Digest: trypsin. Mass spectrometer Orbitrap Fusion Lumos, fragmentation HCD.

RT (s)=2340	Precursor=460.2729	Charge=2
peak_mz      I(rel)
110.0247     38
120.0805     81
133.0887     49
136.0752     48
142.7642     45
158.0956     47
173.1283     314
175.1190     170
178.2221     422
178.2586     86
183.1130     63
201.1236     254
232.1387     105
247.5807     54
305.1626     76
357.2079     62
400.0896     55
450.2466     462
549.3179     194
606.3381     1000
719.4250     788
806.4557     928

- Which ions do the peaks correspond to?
    175.1190 y1
  450.2466 y4
  549.3179 y5
  606.3381 y6
  719.4250 y7
  806.4557 y8
  201.1236 b2
  305.1626 y2-NH3
  183.1130 b2-H2O
  173.1283 a2
  120.0805 Imm-F

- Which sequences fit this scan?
  ISLGVGAFR
Est. probability: 99%

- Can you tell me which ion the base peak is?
  Peak m/z 606.3381 -> y6: the last 6 residues (GVGAFR), charge 1+.

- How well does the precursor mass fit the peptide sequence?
  The calculated m/z is 460.2716, so the error is +2.8 ppm.